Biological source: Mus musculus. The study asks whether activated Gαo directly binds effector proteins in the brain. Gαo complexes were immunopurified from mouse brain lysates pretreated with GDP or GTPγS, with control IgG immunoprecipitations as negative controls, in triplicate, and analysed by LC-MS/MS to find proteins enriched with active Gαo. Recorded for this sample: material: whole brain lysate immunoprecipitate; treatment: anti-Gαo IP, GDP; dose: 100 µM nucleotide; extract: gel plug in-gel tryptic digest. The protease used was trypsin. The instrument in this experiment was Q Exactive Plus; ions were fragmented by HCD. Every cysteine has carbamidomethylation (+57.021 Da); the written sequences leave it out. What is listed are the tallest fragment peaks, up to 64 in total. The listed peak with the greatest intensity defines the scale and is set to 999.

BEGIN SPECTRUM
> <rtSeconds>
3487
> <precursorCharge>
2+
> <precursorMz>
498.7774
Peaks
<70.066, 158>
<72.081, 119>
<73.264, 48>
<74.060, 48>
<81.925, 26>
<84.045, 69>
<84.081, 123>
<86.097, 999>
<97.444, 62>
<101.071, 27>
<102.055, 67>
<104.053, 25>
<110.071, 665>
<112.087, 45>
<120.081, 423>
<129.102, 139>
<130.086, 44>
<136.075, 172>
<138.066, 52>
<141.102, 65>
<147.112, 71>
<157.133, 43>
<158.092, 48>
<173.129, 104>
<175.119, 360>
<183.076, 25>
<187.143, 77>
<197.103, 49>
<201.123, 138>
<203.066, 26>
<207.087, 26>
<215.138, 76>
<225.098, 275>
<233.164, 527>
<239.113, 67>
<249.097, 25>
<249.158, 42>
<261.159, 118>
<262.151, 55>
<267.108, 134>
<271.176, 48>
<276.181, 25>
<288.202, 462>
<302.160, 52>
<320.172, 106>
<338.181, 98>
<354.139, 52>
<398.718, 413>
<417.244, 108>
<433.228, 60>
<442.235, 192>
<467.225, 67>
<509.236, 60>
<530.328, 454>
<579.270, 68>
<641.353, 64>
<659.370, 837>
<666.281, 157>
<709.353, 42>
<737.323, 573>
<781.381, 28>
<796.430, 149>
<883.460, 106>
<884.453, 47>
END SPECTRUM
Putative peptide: LSHELELR [99%]
Calculated monoisotopic mass: 995.5400 Da
Share of listed intensity explained: 64%
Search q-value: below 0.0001
Protein: Spectrin beta chain (Sptbn2, Q68FG2)
Protein positions: 1573-1580
Observed mass: 995.540 Da
Assignments: immonium L/I at 86.097; y5 at 659.370; immonium H at 110.071; y2 at 288.202; y4 at 530.328; y6(2+) at 398.718; y1 at 175.119; internal SH at 225.098; y7(2+) at 442.235; y6 at 796.430; b2 at 201.123; internal HE at 267.108; y3 at 417.244; y7 at 883.460; b3-H2O at 320.172; a2 at 173.129; b3 at 338.181; immonium E-H2O at 84.045; internal HE-CO at 239.113; immonium E at 102.055; b4 at 467.225; y7-H2O(2+) at 433.228; internal HELE at 509.236; internal SHE at 354.139; internal SH-CO at 197.103; y2-NH3 at 271.176; y1-NH3 at 158.092; immonium R-NH3 at 112.087; b6 at 709.353; internal SH-H2O at 207.087; internal HE-H2O at 249.097